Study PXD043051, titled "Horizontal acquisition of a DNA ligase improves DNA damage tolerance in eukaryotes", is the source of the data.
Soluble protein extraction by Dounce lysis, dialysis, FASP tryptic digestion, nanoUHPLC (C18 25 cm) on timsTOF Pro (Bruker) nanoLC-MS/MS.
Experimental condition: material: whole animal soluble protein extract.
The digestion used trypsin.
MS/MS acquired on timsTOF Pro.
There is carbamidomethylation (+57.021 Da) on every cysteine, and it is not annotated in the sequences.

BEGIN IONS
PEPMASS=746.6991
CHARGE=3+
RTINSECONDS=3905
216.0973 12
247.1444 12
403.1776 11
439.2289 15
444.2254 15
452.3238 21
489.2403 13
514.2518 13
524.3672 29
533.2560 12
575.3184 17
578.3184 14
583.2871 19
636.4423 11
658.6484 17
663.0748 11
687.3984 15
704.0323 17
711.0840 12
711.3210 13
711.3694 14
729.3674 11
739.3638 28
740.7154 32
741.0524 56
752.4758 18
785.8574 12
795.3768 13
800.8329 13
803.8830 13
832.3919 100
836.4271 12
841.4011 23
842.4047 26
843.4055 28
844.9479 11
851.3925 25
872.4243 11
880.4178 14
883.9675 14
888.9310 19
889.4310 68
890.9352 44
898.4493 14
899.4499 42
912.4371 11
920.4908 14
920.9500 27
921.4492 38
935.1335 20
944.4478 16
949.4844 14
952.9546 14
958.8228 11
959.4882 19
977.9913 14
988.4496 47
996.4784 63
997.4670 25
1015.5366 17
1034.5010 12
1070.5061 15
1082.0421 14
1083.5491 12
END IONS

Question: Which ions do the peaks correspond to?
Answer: y4 583.2871, y6 851.3925, y7 988.4496, y11^2 739.3638, y12^2 803.8830, y13^2 832.3919, y14^2 888.9310, y15^2 952.9546, y16^2 996.4784, b2 247.1444, b5 575.3184, b15^2 921.4492, y8-17 1070.5061, y12-17^2 795.3768, y14-17^2 880.4178, y15-17^2 944.4478, b4-18 444.2254, b15-18^2 912.4371

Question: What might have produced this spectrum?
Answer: VFSQIGELYNVHHMWSYK
Certainty: firm, 99%

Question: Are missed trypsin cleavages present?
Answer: Missed sites: 0.

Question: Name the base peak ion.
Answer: m/z 832.3919 is due to y13^2, that is, the last 13 residues (GELYNVHHMWSYK), charge 2+.